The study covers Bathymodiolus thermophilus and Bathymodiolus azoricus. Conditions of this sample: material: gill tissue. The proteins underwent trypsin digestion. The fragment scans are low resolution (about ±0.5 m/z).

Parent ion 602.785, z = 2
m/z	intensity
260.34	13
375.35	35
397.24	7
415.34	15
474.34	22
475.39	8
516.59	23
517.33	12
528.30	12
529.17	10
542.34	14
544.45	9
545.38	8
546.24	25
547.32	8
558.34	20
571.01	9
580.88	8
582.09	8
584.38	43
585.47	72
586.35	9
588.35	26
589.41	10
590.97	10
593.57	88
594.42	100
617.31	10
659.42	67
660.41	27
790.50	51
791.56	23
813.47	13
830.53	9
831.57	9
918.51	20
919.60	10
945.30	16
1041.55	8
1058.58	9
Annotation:
- 260.34: y2
- 375.35: y3
- 474.34: y4
- 588.35: y5
- 659.42: y6
- 790.50: y7
- 918.51: y8
- 415.34: b4
- 546.24: b5
- 617.31: b6
- 830.53: b8
- 945.30: b9
- 1058.58: b10
- 397.24: b4-H2O
- 528.30: b5-H2O
- 1041.55: b10-NH3
- 593.57: precursor-H2O(2+)
- 475.39: y4 isotope
- 547.32: b5 isotope
- 589.41: y5 isotope
- 660.41: y6 isotope
- 791.56: y7 isotope
- 919.60: y8 isotope
Proposed peptide: DGNQMANVDLK
Probability: 99%
Explained intensity: 58%
Cleavages seen: 8 of 10
Observed mass: 1203.555 Da